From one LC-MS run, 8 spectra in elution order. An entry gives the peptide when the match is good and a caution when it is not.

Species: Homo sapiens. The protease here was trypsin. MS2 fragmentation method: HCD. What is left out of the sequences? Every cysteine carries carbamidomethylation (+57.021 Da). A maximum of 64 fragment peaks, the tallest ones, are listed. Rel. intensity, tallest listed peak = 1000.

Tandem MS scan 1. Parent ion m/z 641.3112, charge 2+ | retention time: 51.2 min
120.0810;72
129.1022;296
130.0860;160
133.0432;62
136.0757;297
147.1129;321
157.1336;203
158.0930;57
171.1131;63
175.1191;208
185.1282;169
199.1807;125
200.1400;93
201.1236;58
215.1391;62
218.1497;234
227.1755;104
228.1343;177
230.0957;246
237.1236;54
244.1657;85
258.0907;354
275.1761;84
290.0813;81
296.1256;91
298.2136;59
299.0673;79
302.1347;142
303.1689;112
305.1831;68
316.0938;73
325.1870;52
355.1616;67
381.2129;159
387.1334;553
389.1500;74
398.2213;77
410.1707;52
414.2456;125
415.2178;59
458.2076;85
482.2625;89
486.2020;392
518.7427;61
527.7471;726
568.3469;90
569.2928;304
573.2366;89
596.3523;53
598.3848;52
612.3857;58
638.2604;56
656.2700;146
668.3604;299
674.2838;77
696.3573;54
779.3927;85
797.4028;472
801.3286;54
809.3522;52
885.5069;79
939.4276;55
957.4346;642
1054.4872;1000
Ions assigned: [(147.1129, "y1 +K"), (218.1497, "y2 +A"), (381.2129, "y3 +Y"), (482.2625, "y4 +T"), (569.2928, "y5 +S"), (668.3604, "y6 +V"), (797.4028, "y7 +E"), (957.4346, "y8 +C"), (1054.4872, "y9 +P"), (527.7471, "y9++"), (228.1343, "b2 +(+43.01)-AL"), (325.1870, "b3 +P"), (129.1022, "y1-H2O"), (130.0860, "y1-NH3"), (201.1236, "y2-NH3"), (779.3927, "y7-H2O"), (939.4276, "y8-H2O"), (518.7427, "y9-H2O++"), (200.1400, "a2"), (230.0957, "int. PC-CO"), (258.0907, "int. PC"), (290.0813, "int. CE"), (387.1334, "int. PCE"), (389.1500, "int. CEV"), (486.2020, "int. PCEV"), (573.2366, "int. PCEVS"), (674.2838, "int. PCEVST"), (133.0432, "C(cam) immonium"), (136.0757, "Y immonium")]
Best match: (+43.01)-ALPCEVSTYAK [99%]
PTMs: carbamylation on the N-terminus | Monoisotopic mass: 1280.6071 Da | Bond coverage: 9 of 10 | Residues the ladder does not order: A1-L2

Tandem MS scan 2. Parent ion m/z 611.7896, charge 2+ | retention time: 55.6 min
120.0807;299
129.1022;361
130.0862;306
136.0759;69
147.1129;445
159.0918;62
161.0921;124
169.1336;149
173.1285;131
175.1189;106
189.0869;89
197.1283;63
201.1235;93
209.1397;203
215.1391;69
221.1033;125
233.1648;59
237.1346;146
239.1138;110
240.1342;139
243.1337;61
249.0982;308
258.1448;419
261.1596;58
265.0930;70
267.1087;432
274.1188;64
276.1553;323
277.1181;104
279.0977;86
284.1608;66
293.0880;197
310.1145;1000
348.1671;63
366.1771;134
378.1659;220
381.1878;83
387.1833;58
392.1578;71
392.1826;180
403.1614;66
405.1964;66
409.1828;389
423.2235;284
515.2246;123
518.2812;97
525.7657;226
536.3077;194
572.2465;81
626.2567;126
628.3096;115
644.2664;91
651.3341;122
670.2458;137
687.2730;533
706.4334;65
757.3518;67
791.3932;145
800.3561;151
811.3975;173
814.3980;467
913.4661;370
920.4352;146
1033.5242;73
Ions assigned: [(147.1129, "y1 +K"), (276.1553, "y2 +E"), (423.2235, "y3 +F"), (536.3077, "y4 +L"), (651.3341, "y5 +D"), (814.3980, "y6 +Y"), (913.4661, "y7 +V"), (525.7657, "y8++ +H"), (310.1145, "b2 +(+43.01)-EH"), (409.1828, "b3 +V"), (572.2465, "b4 +Y"), (687.2730, "b5 +D"), (800.3561, "b6 +L"), (129.1022, "y1-H2O"), (130.0862, "y1-NH3"), (258.1448, "y2-H2O"), (381.1878, "a3"), (209.1397, "int. HV-CO"), (233.1648, "int. LF-CO"), (237.1346, "int. HV"), (261.1596, "int. LF"), (277.1181, "int. FE"), (279.0977, "int. YD"), (378.1659, "int. VYD"), (392.1826, "int. YDL"), (515.2246, "int. HVYD"), (120.0807, "F immonium"), (136.0759, "Y immonium")]
Best match: (+43.01)-EHVYDLFEK [99%]
PTMs: carbamylation on the N-terminus | Monoisotopic mass: 1221.5666 Da | Bond coverage: 8 of 8 | Residues the ladder does not order: none

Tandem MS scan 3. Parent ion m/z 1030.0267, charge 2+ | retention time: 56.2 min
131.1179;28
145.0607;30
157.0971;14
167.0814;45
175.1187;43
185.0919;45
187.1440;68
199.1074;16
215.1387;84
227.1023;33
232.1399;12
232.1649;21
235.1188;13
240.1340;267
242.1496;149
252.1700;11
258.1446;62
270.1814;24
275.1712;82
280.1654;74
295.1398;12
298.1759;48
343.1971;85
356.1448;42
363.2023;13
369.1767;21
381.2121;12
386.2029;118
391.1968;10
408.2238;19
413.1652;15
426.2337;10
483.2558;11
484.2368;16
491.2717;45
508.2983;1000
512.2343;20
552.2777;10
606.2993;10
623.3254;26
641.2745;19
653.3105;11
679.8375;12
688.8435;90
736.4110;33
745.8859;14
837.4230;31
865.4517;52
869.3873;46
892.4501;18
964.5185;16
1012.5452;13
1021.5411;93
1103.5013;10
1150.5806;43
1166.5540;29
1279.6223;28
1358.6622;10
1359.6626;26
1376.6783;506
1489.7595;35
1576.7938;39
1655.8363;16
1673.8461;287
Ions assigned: [(175.1187, "y1 +R"), (508.2983, "y4 +PHV"), (623.3254, "y5 +D"), (736.4110, "y6 +L"), (865.4517, "y7 +E"), (964.5185, "y8 +V"), (1021.5411, "y9 +G"), (1150.5806, "y10 +E"), (1279.6223, "y11 +E"), (1376.6783, "y12 +P"), (688.8435, "y12++"), (1489.7595, "y13 +L"), (1576.7938, "y14 +S"), (1673.8461, "y15 +P"), (837.4230, "y15++"), (145.0607, "b1 +(+43.01)-T"), (258.1446, "b2 +L"), (386.2029, "b3 +Q"), (483.2558, "b4 +P"), (491.2717, "y4-NH3"), (606.2993, "y5-NH3"), (1358.6622, "y12-H2O"), (1359.6626, "y12-NH3"), (679.8375, "y12-H2O++"), (1655.8363, "y15-H2O"), (240.1340, "b2-H2O"), (369.1767, "b3-NH3"), (552.2777, "b5-H2O"), (157.0971, "int. GV"), (167.0814, "int. PS-H2O"), (185.0919, "int. PS"), (199.1074, "int. PE-CO"), (227.1023, "int. PE"), (235.1188, "int. PH"), (242.1496, "int. LQ"), (280.1654, "int. PSL-H2O"), (298.1759, "int. PSL"), (356.1448, "int. PEE"), (413.1652, "int. PEEG"), (426.2337, "int. LQPS"), (512.2343, "int. PEEGV"), (641.2745, "int. PEEGVE"), (653.3105, "int. PSLPEE")]
Best match: (+43.01)-TLQPSLPEEGVELDPHVR [99%]
PTMs: carbamylation on the N-terminus | Monoisotopic mass: 2058.0382 Da | Bond coverage: 15 of 17 | Residues the ladder does not order: P15-V17

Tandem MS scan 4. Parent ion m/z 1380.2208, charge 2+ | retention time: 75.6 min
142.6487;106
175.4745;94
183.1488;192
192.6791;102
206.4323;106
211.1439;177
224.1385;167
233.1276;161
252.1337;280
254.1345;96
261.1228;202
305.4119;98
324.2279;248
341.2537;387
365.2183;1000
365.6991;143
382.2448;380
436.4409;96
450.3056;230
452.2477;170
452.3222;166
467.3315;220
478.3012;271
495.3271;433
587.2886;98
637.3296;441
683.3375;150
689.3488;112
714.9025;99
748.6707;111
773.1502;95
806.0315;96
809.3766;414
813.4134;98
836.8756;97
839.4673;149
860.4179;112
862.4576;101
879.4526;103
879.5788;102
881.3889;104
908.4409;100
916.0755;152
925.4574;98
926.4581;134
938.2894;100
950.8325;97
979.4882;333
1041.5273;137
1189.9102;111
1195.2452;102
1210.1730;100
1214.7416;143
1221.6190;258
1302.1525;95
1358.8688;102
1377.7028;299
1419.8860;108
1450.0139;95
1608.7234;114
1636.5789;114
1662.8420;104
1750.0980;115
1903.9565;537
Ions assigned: [(365.2183, "y3 +AFK"), (452.2477, "y4 +S"), (637.3296, "y6 +NA"), (809.3766, "y8 +GD"), (908.4409, "y9 +V"), (979.4882, "y10 +A"), (1221.6190, "y12 +IE"), (1377.7028, "y14 +GV"), (689.3488, "y14++"), (1662.8420, "y17 +DVA"), (1903.9565, "y20 +PGS"), (382.2448, "b3 +K(+43.01)PL"), (495.3271, "b4 +L"), (252.1337, "b2-NH3"), (478.3012, "b4-NH3"), (839.4673, "b7-NH3"), (467.3315, "a4"), (183.1488, "int. PL-CO"), (211.1439, "int. PL"), (233.1276, "int. PY-CO"), (261.1228, "int. PY"), (324.2279, "int. PLL")]
Best match: K(+43.01)PLLPYTPGSDVAGVIEAVGDNASAFK [60%] or (+43.01)-KPLLPYTPGSDVAGVIEAVGDNASAFK [30%]

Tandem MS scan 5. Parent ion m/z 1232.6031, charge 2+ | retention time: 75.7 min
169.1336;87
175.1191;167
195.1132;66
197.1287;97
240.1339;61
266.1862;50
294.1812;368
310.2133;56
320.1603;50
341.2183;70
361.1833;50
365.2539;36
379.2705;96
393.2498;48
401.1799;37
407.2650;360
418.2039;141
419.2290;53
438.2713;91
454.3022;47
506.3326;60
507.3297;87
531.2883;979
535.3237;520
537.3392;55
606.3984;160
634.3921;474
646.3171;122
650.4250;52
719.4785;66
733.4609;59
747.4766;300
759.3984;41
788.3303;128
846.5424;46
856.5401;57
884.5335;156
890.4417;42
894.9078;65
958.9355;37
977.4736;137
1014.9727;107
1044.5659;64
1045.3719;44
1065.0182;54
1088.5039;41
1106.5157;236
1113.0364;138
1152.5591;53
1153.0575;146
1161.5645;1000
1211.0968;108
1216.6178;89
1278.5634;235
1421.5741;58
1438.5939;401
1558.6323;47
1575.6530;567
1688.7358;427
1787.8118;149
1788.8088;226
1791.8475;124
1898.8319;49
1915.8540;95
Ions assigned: [(175.1191, "y1 +R"), (361.1833, "y3 +GE"), (418.2039, "y4 +G"), (531.2883, "y5 +I"), (646.3171, "y6 +D"), (759.3984, "y7 +L"), (890.4417, "y8 +M"), (977.4736, "y9 +S"), (1106.5157, "y10 +E"), (1278.5634, "y12 +GD"), (1438.5939, "y13 +C"), (1575.6530, "y14 +H"), (788.3303, "y14++"), (1688.7358, "y15 +L"), (1787.8118, "y16 +V"), (1915.8540, "y17 +Q"), (1014.9727, "y18++ +L"), (1113.0364, "y20++ +PV"), (1161.5645, "y21++ +P"), (240.1339, "b2 +(+43.01)-VP"), (401.1799, "y4-NH3"), (1088.5039, "y10-H2O"), (1421.5741, "y13-NH3"), (1558.6323, "y14-NH3"), (1898.8319, "y17-NH3"), (1152.5591, "y21-H2O++"), (1153.0575, "y21-NH3++"), (169.1336, "int. PV-CO"), (195.1132, "int. PP"), (197.1287, "int. PV"), (294.1812, "int. PPV"), (310.2133, "int. PVL"), (341.2183, "int. VLQ"), (407.2650, "int. PPVL"), (438.2713, "int. PVLQ"), (454.3022, "int. LQVL"), (535.3237, "int. PPVLQ"), (537.3392, "int. PVLQV"), (634.3921, "int. PPVLQV"), (650.4250, "int. PVLQVL"), (1788.8088, "y16 isotope")]
Best match: (+43.01)-VPPVLQVLHCGDESMLDIGGER [99%]
PTMs: carbamylation on the N-terminus | Monoisotopic mass: 2463.1886 Da | Bond coverage: 18 of 21 | Residues the ladder does not order: P3-V4, G11-D12, G20-E21

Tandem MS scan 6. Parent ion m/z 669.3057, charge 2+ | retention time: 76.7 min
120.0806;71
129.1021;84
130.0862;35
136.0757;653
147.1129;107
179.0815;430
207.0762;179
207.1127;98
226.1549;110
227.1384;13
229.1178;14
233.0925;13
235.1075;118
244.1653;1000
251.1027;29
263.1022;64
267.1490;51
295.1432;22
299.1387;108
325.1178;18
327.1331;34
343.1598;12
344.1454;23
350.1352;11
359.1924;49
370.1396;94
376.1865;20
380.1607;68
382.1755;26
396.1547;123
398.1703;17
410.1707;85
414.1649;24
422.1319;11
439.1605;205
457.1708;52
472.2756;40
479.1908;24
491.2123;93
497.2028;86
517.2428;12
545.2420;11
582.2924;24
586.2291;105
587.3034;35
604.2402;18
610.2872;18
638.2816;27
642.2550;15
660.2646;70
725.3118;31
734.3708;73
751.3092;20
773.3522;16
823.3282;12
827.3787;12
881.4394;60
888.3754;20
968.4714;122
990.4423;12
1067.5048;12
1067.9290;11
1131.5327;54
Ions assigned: [(147.1129, "y1 +K"), (244.1653, "y2 +P"), (359.1924, "y3 +D"), (472.2756, "y4 +L"), (587.3034, "y5 +D"), (734.3708, "y6 +F"), (881.4394, "y7 +F"), (968.4714, "y8 +S"), (1131.5327, "y9 +Y"), (207.0762, "b1 +(+43.01)-Y"), (370.1396, "b2 +Y"), (457.1708, "b3 +S"), (604.2402, "b4 +F"), (751.3092, "b5 +F"), (129.1021, "y1-H2O"), (130.0862, "y1-NH3"), (226.1549, "y2-H2O"), (227.1384, "y2-NH3"), (439.1605, "b3-H2O"), (586.2291, "b4-H2O"), (179.0815, "a1"), (207.1127, "int. SF-CO"), (229.1178, "int. DL"), (233.0925, "int. YS-H2O"), (235.1075, "int. SF"), (251.1027, "int. YS"), (263.1022, "int. FD"), (267.1490, "int. FF-CO"), (295.1432, "int. FF"), (344.1454, "int. DLD"), (376.1865, "int. FDL"), (380.1607, "int. YSF-H2O"), (382.1755, "int. SFF"), (398.1703, "int. YSF"), (410.1707, "int. FFD"), (491.2123, "int. FDLD"), (497.2028, "int. SFFD"), (545.2420, "int. YSFF"), (120.0806, "F immonium"), (136.0757, "Y immonium")]
Best match: (+43.01)-YYSFFDLDPK [99%]
PTMs: carbamylation on the N-terminus | Monoisotopic mass: 1336.5976 Da | Bond coverage: 9 of 9 | Residues the ladder does not order: none

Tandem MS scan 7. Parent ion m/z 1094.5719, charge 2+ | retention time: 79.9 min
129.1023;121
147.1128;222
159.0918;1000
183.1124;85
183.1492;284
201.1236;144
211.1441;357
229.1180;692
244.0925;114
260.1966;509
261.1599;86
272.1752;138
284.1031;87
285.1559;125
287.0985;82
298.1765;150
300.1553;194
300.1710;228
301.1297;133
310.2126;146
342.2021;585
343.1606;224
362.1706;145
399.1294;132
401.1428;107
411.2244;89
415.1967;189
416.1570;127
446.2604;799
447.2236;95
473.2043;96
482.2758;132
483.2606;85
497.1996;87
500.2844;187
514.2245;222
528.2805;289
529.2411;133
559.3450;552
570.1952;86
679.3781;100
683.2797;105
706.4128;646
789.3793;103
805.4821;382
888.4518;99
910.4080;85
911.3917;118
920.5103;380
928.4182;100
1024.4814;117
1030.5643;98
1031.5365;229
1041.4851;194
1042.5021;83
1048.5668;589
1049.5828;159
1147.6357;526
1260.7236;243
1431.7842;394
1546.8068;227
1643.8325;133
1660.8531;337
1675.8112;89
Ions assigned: [(147.1128, "y1 +K"), (260.1966, "y2 +I"), (446.2604, "y4 +GE"), (559.3450, "y5 +L"), (706.4128, "y6 +F"), (805.4821, "y7 +V"), (920.5103, "y8 +D"), (1048.5668, "y9 +Q"), (1147.6357, "y10 +V"), (1260.7236, "y11 +L"), (1431.7842, "y13 +GN"), (1546.8068, "y14 +N(+0.98)"), (1660.8531, "y15 +N"), (229.1180, "b2 +ID"), (342.2021, "b3 +L"), (528.2805, "b4 +W"), (928.4182, "b8"), (129.1023, "y1-H2O"), (1030.5643, "y9-H2O"), (1031.5365, "y9-NH3"), (679.3781, "y12-NH3++"), (1643.8325, "y15-NH3"), (910.4080, "b8-H2O"), (911.3917, "b8-NH3"), (1024.4814, "b9-NH3"), (201.1236, "a2"), (500.2844, "a4"), (244.0925, "int. QD"), (261.1599, "int. FL"), (272.1752, "int. LW-CO"), (285.1559, "int. GNL"), (287.0985, "int. NN(+0.98)G"), (300.1553, "int. LGE"), (300.1710, "int. LW"), (301.1297, "int. WN"), (343.1606, "int. VQD"), (362.1706, "int. DVF"), (401.1428, "int. NN(+0.98)GN"), (415.1967, "int. DLW"), (416.1570, "int. WNN(+0.98)"), (447.2236, "int. FLGE"), (529.2411, "int. DLWN"), (159.0918, "W immonium")]
Best match: IDLWNN(+0.98)GNLVQDVFLGEIK [99%]
PTMs: deamidation on N6 | Monoisotopic mass: 2187.1212 Da | Bond coverage: 15 of 18 | Residues the ladder does not order: I1-D2, G7-N8, G16-E17

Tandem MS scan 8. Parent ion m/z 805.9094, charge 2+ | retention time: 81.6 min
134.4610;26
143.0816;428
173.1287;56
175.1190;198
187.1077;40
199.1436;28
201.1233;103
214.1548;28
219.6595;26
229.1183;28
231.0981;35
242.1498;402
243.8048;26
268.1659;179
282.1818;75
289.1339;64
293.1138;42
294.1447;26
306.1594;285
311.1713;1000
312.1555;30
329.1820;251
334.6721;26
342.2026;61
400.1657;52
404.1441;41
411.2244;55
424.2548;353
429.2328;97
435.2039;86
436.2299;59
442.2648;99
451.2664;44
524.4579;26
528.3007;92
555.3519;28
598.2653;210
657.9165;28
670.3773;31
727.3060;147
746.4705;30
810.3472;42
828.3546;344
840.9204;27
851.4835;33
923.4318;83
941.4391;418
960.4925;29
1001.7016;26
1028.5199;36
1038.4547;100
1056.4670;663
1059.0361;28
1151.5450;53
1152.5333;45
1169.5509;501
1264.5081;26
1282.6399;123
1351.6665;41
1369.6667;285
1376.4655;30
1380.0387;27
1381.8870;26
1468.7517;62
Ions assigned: [(175.1190, "y1 +R"), (306.1594, "y2 +M"), (435.2039, "y3 +E"), (598.2653, "y4 +Y"), (727.3060, "y5 +E"), (828.3546, "y6 +T"), (941.4391, "y7 +L"), (1056.4670, "y8 +D"), (1169.5509, "y9 +L"), (1282.6399, "y10 +L"), (1369.6667, "y11 +S"), (143.0816, "b1 +(+43.01)-V"), (242.1498, "b2 +V"), (329.1820, "b3 +S"), (442.2648, "b4 +L"), (555.3519, "b5 +L"), (670.3773, "b6 +D"), (289.1339, "y2-NH3"), (810.3472, "y6-H2O"), (923.4318, "y7-H2O"), (1038.4547, "y8-H2O"), (1151.5450, "y9-H2O"), (1152.5333, "y9-NH3"), (1351.6665, "y11-H2O"), (311.1713, "b3-H2O"), (424.2548, "b4-H2O"), (214.1548, "a2"), (173.1287, "int. SL-CO"), (187.1077, "int. VS"), (201.1233, "int. SL"), (229.1183, "int. LD"), (231.0981, "int. TE"), (293.1138, "int. EY"), (342.2026, "int. LLD"), (429.2328, "int. SLLD")]
Best match: (+43.01)-VVSLLDLTEYEMR [99%]
PTMs: carbamylation on the N-terminus | Monoisotopic mass: 1609.8022 Da | Bond coverage: 12 of 12 | Residues the ladder does not order: none